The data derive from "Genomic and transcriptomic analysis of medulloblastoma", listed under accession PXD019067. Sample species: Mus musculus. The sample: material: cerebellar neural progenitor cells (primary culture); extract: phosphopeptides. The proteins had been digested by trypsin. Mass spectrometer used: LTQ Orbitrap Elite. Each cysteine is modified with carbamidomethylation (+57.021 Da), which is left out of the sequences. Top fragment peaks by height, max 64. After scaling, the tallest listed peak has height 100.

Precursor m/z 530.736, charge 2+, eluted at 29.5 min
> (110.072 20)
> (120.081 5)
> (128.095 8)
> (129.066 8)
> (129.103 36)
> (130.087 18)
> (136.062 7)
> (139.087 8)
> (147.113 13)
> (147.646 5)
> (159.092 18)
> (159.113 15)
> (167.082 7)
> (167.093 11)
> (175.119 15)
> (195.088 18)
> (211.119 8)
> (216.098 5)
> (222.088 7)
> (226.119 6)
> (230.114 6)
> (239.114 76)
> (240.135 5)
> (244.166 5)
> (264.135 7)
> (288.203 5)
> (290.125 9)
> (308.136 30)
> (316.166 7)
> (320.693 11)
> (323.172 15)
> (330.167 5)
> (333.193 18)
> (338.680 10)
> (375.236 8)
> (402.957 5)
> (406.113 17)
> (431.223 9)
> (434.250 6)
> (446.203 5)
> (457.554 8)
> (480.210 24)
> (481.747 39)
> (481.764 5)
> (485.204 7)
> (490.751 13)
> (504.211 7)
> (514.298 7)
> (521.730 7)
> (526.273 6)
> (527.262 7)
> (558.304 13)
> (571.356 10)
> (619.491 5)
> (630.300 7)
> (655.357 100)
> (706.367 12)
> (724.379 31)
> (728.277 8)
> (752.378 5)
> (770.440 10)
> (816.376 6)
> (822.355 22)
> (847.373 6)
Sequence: THS[+79.9663]PPQWK, 99%
Modifications: phosphorylation on S3; Explained intensity: 64%; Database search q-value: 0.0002; Precursor neutral mass: 1059.457 Da
Fragment assignments: 110.072 -> immonium H, 129.103 -> y1-H2O, 130.087 -> y1-NH3, 147.113 -> y1, 159.092 -> immonium W, 211.119 -> a2, 226.119 -> int. PQ, 239.114 -> b2, 308.136 -> b3-H3PO4, 316.166 -> y2-NH3, 323.172 -> int. PPQ, 333.193 -> y2, 406.113 -> b3, 431.223 -> y7-H3PO4++, 480.210 -> y7++, 481.747 -> prec-H3PO4++, 521.730 -> prec-H2O++, 558.304 -> y4, 630.300 -> b6-H3PO4, 655.357 -> y5, 724.379 -> y6-H3PO4, 728.277 -> b6, 816.376 -> b7-H3PO4, 822.355 -> y6